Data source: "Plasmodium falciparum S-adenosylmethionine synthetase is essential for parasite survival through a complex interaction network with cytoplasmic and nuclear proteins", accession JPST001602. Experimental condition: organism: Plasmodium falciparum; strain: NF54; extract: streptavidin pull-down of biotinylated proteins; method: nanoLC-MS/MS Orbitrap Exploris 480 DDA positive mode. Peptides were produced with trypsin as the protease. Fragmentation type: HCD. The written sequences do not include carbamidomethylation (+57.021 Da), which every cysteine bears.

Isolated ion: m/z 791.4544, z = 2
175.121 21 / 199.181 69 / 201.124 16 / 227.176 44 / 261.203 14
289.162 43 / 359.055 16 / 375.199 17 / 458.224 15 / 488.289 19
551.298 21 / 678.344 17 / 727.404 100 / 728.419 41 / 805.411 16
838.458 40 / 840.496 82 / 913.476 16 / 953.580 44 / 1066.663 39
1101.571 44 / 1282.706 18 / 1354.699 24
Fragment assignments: y1 (175.12), LI-CO internal (199.18), LI internal (227.18), y2 (289.16), y6 (727.40), y7 (840.50), y8 (953.58), y9 (1066.66)
Peptide: VGSGSQLILPILDNR
Confidence: good
Cleavages seen: 6 of 14 | Order not fixed by the main ion series: V1-Q6, P10-D13